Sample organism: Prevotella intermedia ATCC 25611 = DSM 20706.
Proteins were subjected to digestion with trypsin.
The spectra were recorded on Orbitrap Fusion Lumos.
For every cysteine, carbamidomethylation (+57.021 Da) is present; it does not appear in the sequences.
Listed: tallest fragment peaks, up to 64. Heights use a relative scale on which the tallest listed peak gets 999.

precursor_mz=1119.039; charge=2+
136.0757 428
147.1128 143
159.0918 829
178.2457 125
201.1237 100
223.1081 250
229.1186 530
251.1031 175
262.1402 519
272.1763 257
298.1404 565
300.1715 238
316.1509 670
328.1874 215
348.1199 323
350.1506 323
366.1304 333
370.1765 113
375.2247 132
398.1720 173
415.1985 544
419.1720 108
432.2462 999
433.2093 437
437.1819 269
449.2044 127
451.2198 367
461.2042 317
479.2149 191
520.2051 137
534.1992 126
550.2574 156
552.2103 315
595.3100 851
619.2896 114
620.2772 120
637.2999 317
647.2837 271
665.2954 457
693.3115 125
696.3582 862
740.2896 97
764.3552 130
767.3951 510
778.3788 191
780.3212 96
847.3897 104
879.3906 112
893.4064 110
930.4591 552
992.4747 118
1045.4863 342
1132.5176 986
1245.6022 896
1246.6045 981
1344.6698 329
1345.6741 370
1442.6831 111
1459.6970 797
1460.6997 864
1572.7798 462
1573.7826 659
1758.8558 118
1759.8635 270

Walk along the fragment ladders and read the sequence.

From precursor m/z 1119.039 and charge 2+, the neutral mass comes to 2236.063 Da.

y series (read from the C-terminus; start 19.018, water plus a proton):
y1 147.1128: +128.0950 = K
y2 262.1402: +115.0274 = D
y3 375.2247: +113.0845 = L/I
y4 432.2462: +57.0215 = G
y5 595.3100: +163.0638 = Y
y6 696.3582: +101.0482 = T
y7 767.3951: +71.0369 = A
y8 930.4591: +163.0640 = Y
y9 1045.4863: +115.0272 = D
y10 1132.5176: +87.0313 = S
y11 1245.6022: +113.0846 = L/I
y12 1344.6698: +99.0676 = V
y13 1459.6970: +115.0272 = D
y14 1572.7798: +113.0828 = L/I
y15 1758.8558: +186.0760 = W
From the last y ion up to MH+: 478.21 = an unread stretch

Stepping through the b ions from the N-terminus, beginning from a proton (1.007):
b2 229.1186: +228.1113 = a gap, perhaps D + L/I, or E + V, or M + P
b3 316.1509: +87.0323 = S
b4 479.2149: +163.0640 = Y
b5 665.2954: +186.0805 = W
b6 778.3788: +113.0834 = L/I
b7 893.4064: +115.0276 = D
b8 992.4747: +99.0683 = V

That gives {228.1113}SYWLDVLSDYATYGLDK; these steps do not settle the rest. Any L could be I.

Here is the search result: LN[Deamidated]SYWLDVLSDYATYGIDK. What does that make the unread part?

228.1113 Da is LN[Deamidated], whose residues add up to 228.111.
The whole peptide comes to 2236.058 Da, against 2236.063 measured.

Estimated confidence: high
Ions assigned:
136.0757  imm. Y
147.1128  y1
159.0918  imm. W
201.1237  a2
223.1081  SY-CO internal
229.1186  b2
251.1031  SY internal
262.1402  y2
272.1763  WL-CO internal
298.1404  b3-H2O
300.1715  WL internal
316.1509  b3
328.1874  LDV internal
348.1199  N[Deamidated]SY-H2O internal
350.1506  YW internal
366.1304  N[Deamidated]SY internal
375.2247  y3
415.1985  WLD internal
419.1720  SYW-H2O internal
432.2462  y4
437.1819  SYW internal
449.2044  YGID internal
451.2198  a4
461.2042  b4-H2O
479.2149  b4
552.2103  N[Deamidated]SYW internal
595.3100  y5
637.2999  a5
647.2837  b5-H2O
665.2954  b5
696.3582  y6
767.3951  y7
778.3788  b6
893.4064  b7
930.4591  y8
992.4747  b8
1045.4863  y9
1132.5176  y10
1245.6022  y11
1246.6045  y11 isotope
1344.6698  y12
1345.6741  y12 isotope
1442.6831  y13-NH3
1459.6970  y13
1460.6997  y13 isotope
1572.7798  y14
1573.7826  y14 isotope
1758.8558  y15